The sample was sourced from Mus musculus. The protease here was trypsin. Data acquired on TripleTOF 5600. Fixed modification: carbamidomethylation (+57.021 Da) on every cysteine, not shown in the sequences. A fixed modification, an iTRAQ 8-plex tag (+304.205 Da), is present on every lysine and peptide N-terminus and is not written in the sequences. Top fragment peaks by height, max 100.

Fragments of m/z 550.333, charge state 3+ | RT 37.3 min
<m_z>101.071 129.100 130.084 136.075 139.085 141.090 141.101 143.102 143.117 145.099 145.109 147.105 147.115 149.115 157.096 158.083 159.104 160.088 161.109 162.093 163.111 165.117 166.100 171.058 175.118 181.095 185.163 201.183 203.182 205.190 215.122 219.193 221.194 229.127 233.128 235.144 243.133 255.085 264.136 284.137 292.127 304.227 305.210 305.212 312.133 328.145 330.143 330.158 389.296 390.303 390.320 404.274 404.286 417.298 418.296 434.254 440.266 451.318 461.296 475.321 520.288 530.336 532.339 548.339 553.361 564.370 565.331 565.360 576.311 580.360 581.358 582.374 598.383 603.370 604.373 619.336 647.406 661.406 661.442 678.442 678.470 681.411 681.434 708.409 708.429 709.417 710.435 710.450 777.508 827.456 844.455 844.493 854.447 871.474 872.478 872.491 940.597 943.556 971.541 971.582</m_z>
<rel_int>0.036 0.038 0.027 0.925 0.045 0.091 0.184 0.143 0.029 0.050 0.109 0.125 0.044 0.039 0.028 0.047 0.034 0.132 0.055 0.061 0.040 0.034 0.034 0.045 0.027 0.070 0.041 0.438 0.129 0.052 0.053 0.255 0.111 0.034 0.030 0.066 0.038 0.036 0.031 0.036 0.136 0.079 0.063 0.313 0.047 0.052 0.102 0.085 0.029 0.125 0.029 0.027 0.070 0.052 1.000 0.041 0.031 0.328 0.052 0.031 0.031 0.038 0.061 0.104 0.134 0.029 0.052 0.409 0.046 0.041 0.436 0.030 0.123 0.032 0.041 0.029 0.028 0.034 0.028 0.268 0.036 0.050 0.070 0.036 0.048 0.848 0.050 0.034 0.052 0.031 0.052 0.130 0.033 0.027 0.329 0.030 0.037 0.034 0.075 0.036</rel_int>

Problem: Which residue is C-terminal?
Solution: Lysine (K).

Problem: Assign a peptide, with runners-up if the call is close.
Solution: IYQYVINK
Reliability: 99%
Runners-up: none in contention

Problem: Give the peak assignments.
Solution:
| m/z | ion |
|---|---|
| 451.318 | y1 |
| 565.360 | y2 |
| 678.442 | y3 |
| 777.508 | y4 |
| 418.296 | b1 |
| 581.358 | b2 |
| 709.417 | b3 |
| 872.478 | b4 |
| 971.541 | b5 |
| 390.303 | a1 |
| 553.361 | a2 |
| 943.556 | a5 |
| 292.127 | int. YQ |
| 101.071 | imm(Q) |
| 136.075 | imm(Y) |
| 305.212 | intact tag |

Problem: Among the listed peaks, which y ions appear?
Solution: y1, y2, y3 and y4.

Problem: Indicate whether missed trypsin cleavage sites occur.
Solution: Zero.

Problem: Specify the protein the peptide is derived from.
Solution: CTP synthase 1 (Ctps1, P70698), residues 93 to 100.